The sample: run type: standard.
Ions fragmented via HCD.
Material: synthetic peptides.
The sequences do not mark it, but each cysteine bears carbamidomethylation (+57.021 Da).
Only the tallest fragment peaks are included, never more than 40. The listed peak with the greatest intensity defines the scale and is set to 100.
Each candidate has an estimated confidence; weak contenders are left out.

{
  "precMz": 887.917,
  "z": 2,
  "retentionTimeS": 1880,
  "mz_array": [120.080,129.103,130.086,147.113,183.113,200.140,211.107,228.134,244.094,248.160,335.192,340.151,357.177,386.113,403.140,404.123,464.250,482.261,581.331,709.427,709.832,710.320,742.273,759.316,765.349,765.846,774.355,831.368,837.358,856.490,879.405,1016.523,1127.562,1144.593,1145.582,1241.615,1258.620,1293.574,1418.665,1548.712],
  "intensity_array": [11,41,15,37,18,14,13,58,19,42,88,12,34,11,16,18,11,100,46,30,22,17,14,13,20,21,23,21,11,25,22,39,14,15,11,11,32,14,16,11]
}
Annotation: 120.08 -> F immonium; 129.10 -> y1-H2O; 130.09 -> y1-NH3; 147.11 -> y1; 200.14 -> a2; 211.11 -> b2-NH3; 228.13 -> b2; 244.09 -> int. NE; 248.16 -> y2; 335.19 -> y3; 340.15 -> b3-NH3; 357.18 -> b3; 386.11 -> int. NEC-H2O; 403.14 -> int. CNQ; 404.12 -> int. NEC; 464.25 -> y4-H2O; 482.26 -> y4; 581.33 -> y5; 709.43 -> y6; 709.83 -> y11++; 759.32 -> b6; 765.35 -> y12-H2O++; 765.85 -> y12-NH3++; 774.36 -> y12++; 831.37 -> y13++; 856.49 -> y7; 879.41 -> p-NH3++; 1016.52 -> y8; 1127.56 -> y9-NH3; 1144.59 -> y9; 1258.62 -> y10; 1293.57 -> b10; 1418.67 -> y11
Putative IDs: {"LNECNQCFKVFSTK": "very strong, 99%"}
Chemical formula: C76H119N21O24S2 | Monoisotopic mass: 1773.8178 Da | Observed mass: 1773.819 Da